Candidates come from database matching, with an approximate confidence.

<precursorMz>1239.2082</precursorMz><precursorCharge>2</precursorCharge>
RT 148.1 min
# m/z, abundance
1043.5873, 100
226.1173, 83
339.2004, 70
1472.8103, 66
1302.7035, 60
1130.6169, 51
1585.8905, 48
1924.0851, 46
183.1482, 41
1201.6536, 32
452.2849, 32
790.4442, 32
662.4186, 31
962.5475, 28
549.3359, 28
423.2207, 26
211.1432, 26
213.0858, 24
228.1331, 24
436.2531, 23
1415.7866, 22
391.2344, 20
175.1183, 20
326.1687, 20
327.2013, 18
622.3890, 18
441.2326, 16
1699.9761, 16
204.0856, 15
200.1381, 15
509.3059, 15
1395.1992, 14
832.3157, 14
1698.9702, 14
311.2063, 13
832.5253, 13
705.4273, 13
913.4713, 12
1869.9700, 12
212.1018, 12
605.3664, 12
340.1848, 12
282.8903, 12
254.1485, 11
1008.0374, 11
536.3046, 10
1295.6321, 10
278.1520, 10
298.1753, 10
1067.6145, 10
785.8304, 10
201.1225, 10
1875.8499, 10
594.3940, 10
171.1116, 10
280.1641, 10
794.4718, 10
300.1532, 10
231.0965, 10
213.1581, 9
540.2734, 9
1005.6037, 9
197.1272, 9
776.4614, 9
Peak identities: y(2) +MK = 278.1520, y(3) +L = 391.2344, y(5) +TI = 605.3664, y(8) +GGA = 790.4442, y(11) +PGV = 1043.5873, y(12) +S = 1130.6169, y(13) +A = 1201.6536, y(14) +T = 1302.7035, y(15) +L = 1415.7866, y(16) +G = 1472.8103, y(17) +L = 1585.8905, y(18) +I = 1698.9702, y(20) +PQ = 1924.0851, y(20)^2+ = 962.5475, y(22)^2+ +PL = 1067.6145, b(2) +ET = 231.0965, b(4) +LP = 441.2326, b(2)-H2O = 213.0858, b(3)-H2O = 326.1687, b(4)-H2O = 423.2207, b(5)-H2O = 536.3046, LG internal = 171.1116, LP-CO internal = 183.1482, LP internal = 211.1432, PQ internal = 226.1173, PGV internal = 254.1485, LPQ internal = 339.2004, PLPQ internal = 436.2531, LPQI internal = 452.2849, PQILG internal = 509.3059, PLPQI internal = 549.3359, PQILGL internal = 622.3890, PLPQIL internal = 662.4186, y(18) isotope = 1699.9761
Suggested sequence: ETLPLPQILGLTASPGVGGATILMK
How sure: confident, 99%
Mods: none; Formula: C112H193N27O33S; Theoretical neutral mass: 2476.3975 Da; Error: +1.8 ppm; Cleavages seen: 16 of 24; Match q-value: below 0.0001; From protein: RNA helicase (IFIH1, A0A671XWD1); Taxon: Sparus aurata; Order not fixed by the main ion series: E1-T2, P6-Q7, P15-V17, G18-A20, T21-I22, M24-K25

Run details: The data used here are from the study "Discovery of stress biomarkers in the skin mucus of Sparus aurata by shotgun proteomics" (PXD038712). Organism of origin: Sparus aurata. Enzymatic digestion was performed using trypsin. Spectra were acquired on Q Exactive.